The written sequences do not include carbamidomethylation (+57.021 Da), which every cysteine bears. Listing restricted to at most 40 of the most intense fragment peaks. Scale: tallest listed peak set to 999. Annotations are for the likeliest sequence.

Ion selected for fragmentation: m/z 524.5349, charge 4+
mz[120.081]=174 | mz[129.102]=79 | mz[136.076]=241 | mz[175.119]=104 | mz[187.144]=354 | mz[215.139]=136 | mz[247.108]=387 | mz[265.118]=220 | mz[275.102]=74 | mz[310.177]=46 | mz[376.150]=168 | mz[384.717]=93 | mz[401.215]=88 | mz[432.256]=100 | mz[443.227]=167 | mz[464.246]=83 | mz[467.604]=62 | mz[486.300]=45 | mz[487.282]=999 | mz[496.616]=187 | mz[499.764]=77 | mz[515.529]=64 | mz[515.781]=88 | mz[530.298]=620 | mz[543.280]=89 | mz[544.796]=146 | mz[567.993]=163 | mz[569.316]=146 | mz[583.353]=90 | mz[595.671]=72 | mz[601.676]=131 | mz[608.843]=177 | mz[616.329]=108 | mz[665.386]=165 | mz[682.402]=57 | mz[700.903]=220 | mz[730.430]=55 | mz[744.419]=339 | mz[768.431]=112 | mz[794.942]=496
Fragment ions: 175.12 y1 +R; 486.30 y4 +PLT; 583.35 y5 +P; 730.43 y6 +F; 487.28 y8++ +SR; 544.80 y9++ +D; 608.84 y10++ +K; 665.39 y11++ +L; 700.90 y12++ +A; 467.60 y12+++; 744.42 y13++ +S; 496.62 y13+++; 794.94 y14++ +T; 530.30 y14+++; 567.99 y15+++ +L; 601.68 y16+++ +T; 275.10 b2-H2O; 376.15 b3-H2O; 265.12 a2; 187.14 internal-TL-CO; 215.14 internal-TL; 120.08 immonium F; 136.08 immonium Y
Ranking:
#1 EYTLTSALKDSRFPPLTR (confidence 0.99)
Modified residues: none | Molecular formula: C94H151N25O29 | Calculated mass: 2094.1110 Da | Mass error: -0.2 ppm | Backbone bonds with an ion: 13 of 17 | From protein: AMMECR1-like protein (AMMECR1L, Q6DCA0) | Location: 168-185 | Neutral mass: 2094.110 Da

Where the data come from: The origin of the sample is Homo sapiens. The proteins underwent trypsin digestion. Peptides were fragmented with HCD.